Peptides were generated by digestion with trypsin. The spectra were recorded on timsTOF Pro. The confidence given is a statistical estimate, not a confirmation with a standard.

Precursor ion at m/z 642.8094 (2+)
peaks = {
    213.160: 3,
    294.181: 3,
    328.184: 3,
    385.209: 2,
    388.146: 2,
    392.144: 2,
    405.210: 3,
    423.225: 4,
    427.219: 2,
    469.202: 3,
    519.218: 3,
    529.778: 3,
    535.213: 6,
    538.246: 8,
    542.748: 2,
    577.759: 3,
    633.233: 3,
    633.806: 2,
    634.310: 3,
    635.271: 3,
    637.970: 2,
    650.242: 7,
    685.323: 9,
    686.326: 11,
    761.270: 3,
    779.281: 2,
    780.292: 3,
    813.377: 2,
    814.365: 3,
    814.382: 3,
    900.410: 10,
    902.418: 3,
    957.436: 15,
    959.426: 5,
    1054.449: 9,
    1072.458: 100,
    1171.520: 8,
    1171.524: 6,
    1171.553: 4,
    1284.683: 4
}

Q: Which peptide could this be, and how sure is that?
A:
- IVDGSQFDEFK (prob. 99%)

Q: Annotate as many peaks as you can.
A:
- b2, 213.160
- y2, 294.181
- b3, 328.184
- b4, 385.209
- internal-DGSQ, 388.146
- internal-FDE, 392.144
- y3-18, 405.210
- y3, 423.225
- y4, 538.246
- y10-17^2+, 577.759
- precursor-18^2+, 633.806
- y5, 685.323
- y6, 813.377
- y7, 900.410
- y8, 957.436
- y9-18, 1054.449
- y9, 1072.458
- y10, 1171.524

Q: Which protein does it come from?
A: Methylcrotonyl-CoA carboxylase carboxyl transferase subunit (CCNA_02252, A0A0H3CBL1), residues 310 to 320.

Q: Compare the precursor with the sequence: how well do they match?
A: theoretical_mz=642.8090; error=+0.7 ppm.

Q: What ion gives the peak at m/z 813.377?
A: For m/z 813.377, the assignment is y6: the last 6 residues (QFDEFK), charge 1+.